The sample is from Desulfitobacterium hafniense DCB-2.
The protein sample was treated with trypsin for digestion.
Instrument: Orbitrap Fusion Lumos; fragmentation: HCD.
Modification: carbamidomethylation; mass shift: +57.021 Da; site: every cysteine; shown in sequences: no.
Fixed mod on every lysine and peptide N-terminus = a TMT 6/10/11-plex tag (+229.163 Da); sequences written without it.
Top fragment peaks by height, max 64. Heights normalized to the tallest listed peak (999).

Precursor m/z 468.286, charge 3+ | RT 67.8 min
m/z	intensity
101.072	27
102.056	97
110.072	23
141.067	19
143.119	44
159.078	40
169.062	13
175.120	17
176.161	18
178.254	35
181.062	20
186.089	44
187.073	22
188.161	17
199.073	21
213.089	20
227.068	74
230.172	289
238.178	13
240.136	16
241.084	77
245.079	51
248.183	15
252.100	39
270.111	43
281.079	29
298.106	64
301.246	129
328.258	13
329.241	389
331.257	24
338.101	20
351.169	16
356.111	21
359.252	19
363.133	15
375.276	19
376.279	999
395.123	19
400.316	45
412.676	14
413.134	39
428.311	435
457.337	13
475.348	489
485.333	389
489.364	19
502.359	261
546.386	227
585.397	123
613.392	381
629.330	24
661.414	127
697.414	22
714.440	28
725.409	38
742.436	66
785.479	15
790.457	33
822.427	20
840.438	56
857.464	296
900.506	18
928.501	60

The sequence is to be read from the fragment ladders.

Taking the precursor at m/z 468.286 with its charge of 3+, we get a neutral mass of 1401.836 Da.

y series, reading in from the C-terminus, initial value water plus a proton (19.018):
y1 376.279: +357.261 = K(+229.16)
y2 475.348: +99.069 = V
y3 546.386: +71.038 = A
y4 661.414: +115.028 = D
y5 790.457: +129.043 = E
Between the last y ion and the whole peptide (MH+): 612.39 = a gap (residues unknown)

From the N-terminus, the b series, with one proton (1.007) as its origin:
b1 329.241: +328.234 = V with the terminal +229.16
b2 428.311: +99.070 = V
b3 485.333: +57.022 = G
b4 613.392: +128.059 = Q
b5 742.436: +129.044 = E
b6 857.464: +115.028 = D
b7 928.501: +71.037 = A
Whole peptide (MH+, less water) minus the last b ion: 456.33 = maybe K(+229.16) + V; order not shown

The match is the peptide VVGQEDAVK. Its calculated mass is 1401.823 Da.

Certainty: near certain, 99%
Labelled peaks: y1 (376.279) | y2 (475.348) | b2 (428.311) | b1 (329.241) | b3 (485.333) | b4 (613.392) | b6 (857.464) | tag ion (230.172) | y3 (546.386) | a1 (301.246) | y4 (661.414) | a4 (585.397) | imm E (102.056) | ED-H2O internal (227.068) | b5 (742.436) | b7 (928.501) | b6-NH3 (840.438) | ED internal (245.079) | a2 (400.316) | GQ internal (186.089) | DA-CO internal (159.078) | b5-NH3 (725.409) | y5 (790.457) | a5 (714.440) | imm Q (101.072) | DA internal (187.073) | y1-NH3 (359.252) | y6-H2O (900.506) | a3 (457.337) | y2²⁺ (238.178)